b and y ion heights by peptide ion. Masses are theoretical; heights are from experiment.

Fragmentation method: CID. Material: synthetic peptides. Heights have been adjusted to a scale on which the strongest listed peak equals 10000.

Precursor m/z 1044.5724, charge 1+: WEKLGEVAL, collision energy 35
316.129:300 = b2,444.224:600 = b3,557.308:1899 = b4,601.356:500 = y6,614.330:500 = b5,729.451:3101 = y7,743.372:2800 = b6,842.441:10000 = b7,
858.493:200 = y8,913.478:8799 = b8

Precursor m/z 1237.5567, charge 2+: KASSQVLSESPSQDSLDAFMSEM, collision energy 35
366.133:200 = y3,497.173:1400 = y4,502.262:500 = b5,601.330:1899 = b6,644.242:1500 = y5,665.336:400 = b13++,714.414:4700 = b7,715.279:3601 = y6,
722.849:100 = b14++,766.365:300 = b15++,801.446:1899 = b8,822.907:200 = b16++,830.306:1600 = y7,880.421:300 = b17++,915.939:1200 = b18++,930.489:7998 = b9,
943.390:1899 = y8,989.474:3000 = b19++,1017.521:10000 = b10,1030.422:1100 = y9,1054.994:1000 = b20++,1098.510:1899 = b21++,1114.574:600 = b11,1145.449:2600 = y10,
1163.031:600 = b22++,1201.606:1200 = b12,1273.508:400 = y11,1329.664:2200 = b13,1360.540:500 = y12,1444.691:1600 = b14,1457.592:6099 = y13,1531.724:600 = b15,
1544.624:4299 = y14,1644.807:1899 = b16,1673.667:600 = y15,1759.834:1200 = b17,1760.699:4900 = y16,1830.872:1400 = b18,1873.783:700 = y17,1977.940:900 = b19

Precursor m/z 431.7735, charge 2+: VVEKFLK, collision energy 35
147.113:500 = y1,199.144:2200 = b2,260.197:200 = y2,328.187:200 = b3,332.705:400 = y5++,382.239:2700 = y6++,407.265:800 = y3,456.282:200 = b4,
535.360:1400 = y4,603.350:300 = b5,664.403:10000 = y5,716.434:1200 = b6,763.471:1300 = y6

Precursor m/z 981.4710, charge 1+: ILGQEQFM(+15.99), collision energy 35
313.122:1100 = y2,412.255:400 = b4,441.180:1500 = y3,541.298:900 = b5,570.223:800 = y4,669.357:4500 = b6,698.281:500 = y5,755.303:6299 = y6,
816.425:10000 = b7,868.387:900 = y7

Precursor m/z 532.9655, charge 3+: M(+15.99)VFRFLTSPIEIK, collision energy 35
247.111:1030 = b2,260.197:1765 = y2,275.644:588 = b4++,300.192:1765 = y5++,343.708:1765 = y6++,349.178:2206 = b5++,389.239:294 = y3,394.180:1471 = b3,
405.720:5146 = b6++,450.774:588 = y8++,456.244:5439 = b7++,499.760:2059 = b8++,502.324:441 = y4,524.308:147 = y9++,548.286:441 = b9++,550.281:441 = b4,
599.376:6030 = y5,602.358:735 = y10++,604.828:441 = b10++,669.350:883 = b11++,675.893:8530 = y11++,686.408:4412 = y6,697.349:2793 = b5,725.892:1177 = b12++,
787.456:10000 = y7,810.433:2059 = b6,900.540:147 = y8,911.481:735 = b7,998.513:735 = b8

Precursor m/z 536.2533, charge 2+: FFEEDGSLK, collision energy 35
295.144:2600 = b2,404.250:400 = y4,424.187:500 = b3,519.277:600 = y5,553.229:200 = b4,648.320:1801 = y6,668.256:200 = b5,777.362:10000 = y7,
924.431:800 = y8,925.394:400 = b8

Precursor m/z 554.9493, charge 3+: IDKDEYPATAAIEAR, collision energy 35
175.119:400 = y1,229.118:600 = b2,244.645:500 = y4++,246.156:3201 = y2,280.164:200 = y5++,315.682:500 = y6++,357.213:1000 = b3,366.206:2300 = y7++,
375.199:4399 = y3,382.677:700 = b6++,431.203:1200 = b7++,450.251:3701 = y9++,466.722:3401 = b8++,472.240:1100 = b4,488.283:10000 = y4,517.245:3301 = b9++,
531.783:1500 = y10++,559.320:3799 = y5,588.283:5200 = b11++,601.283:800 = b5,630.357:4700 = y6,644.825:2300 = b12++,653.817:300 = y12++,709.346:2400 = b13++,
717.865:600 = y13++,731.405:3401 = y7,744.864:500 = b14++,764.346:6401 = b6,775.378:500 = y14++,802.442:700 = y8,899.495:200 = y9,932.436:1899 = b8,
1033.484:500 = b9,1104.521:200 = b10,1175.558:300 = b11

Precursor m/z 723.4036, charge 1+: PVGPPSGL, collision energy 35
351.203:300 = b4,373.208:1200 = y4,448.255:300 = b5,470.261:6699 = y5,527.282:10000 = y6,535.287:1100 = b6,592.309:1801 = b7,626.351:600 = y7

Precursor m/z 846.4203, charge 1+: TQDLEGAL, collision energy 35
345.140:1000 = b3,389.203:400 = y4,458.225:1000 = b4,502.287:800 = y5,587.267:4700 = b5,617.314:1000 = y6,644.289:1500 = b6,715.326:10000 = b7,
745.373:100 = y7

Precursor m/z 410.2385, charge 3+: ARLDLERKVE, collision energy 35
148.060:1500 = y1,228.146:200 = b2,228.632:200 = b4++,247.129:400 = y2,266.166:1600 = y4++,285.174:100 = b5++,330.687:400 = y5++,341.230:200 = b3,
349.695:200 = b6++,375.224:200 = y3,387.229:10000 = y6++,427.746:800 = b7++,456.257:7100 = b4,491.793:2500 = b8++,501.285:600 = y8++,531.325:200 = y4,
541.327:2600 = b9++,569.341:300 = b5,660.367:100 = y5,698.383:600 = b6